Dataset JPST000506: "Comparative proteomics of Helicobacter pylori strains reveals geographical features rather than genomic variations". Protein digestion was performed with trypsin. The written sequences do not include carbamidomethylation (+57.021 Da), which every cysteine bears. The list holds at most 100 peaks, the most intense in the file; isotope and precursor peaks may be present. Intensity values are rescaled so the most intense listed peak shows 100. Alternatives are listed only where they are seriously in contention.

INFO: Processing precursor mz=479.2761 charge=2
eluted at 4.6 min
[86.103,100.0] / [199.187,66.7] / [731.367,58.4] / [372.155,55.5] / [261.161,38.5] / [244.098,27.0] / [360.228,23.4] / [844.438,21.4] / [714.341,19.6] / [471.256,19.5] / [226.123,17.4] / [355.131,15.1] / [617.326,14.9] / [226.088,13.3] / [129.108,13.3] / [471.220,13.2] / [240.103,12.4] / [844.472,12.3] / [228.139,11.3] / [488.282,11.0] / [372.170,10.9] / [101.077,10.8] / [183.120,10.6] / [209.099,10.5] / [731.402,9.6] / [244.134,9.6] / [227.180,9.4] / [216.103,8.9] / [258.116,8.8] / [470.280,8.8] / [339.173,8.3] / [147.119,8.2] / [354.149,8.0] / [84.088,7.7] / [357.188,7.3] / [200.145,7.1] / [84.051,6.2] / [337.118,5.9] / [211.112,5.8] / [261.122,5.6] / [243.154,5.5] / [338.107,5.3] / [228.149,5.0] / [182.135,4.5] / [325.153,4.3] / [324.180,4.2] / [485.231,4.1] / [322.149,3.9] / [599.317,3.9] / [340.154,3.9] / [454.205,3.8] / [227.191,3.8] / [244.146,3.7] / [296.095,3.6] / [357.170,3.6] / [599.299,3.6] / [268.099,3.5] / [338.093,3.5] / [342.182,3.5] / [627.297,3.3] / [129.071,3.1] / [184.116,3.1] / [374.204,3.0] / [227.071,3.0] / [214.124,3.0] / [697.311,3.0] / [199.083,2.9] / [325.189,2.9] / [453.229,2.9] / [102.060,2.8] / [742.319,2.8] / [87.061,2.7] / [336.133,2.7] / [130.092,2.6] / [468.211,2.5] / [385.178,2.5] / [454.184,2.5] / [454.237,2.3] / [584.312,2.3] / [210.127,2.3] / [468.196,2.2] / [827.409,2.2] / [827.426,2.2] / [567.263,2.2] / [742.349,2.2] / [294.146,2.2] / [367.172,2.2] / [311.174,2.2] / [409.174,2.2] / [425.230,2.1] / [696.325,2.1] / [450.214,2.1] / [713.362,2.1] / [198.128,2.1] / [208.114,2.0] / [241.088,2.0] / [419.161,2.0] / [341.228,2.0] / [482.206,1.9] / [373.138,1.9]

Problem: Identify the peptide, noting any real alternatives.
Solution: LLNEQVNK (confidence 99%)

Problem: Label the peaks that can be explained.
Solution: 227.180 [b2+]; 357.188 [y6-H2O++]; 360.228 [y3+]; 453.229 [b4-NH3+]; 471.220 [internal-NEQV]; 471.256 [y4-NH3+]; 488.282 [y4+]; 599.317 [y5-H2O+]; 617.326 [y5+]; 713.362 [y6-H2O+]; 714.341 [y6-NH3+]; 731.367 [y6+]; 827.426 [y7-NH3+]; 844.438 [y7+]

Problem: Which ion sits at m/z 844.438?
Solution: m/z 844.438 is assigned as y7+, that is, the last 7 residues (LNEQVNK), charge 1+.

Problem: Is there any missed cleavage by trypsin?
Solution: No missed cleavages.

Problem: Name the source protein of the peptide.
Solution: Bacterial non-heme ferritin (ftnA, P52093, Helicobacter pylori), residues 9 to 16.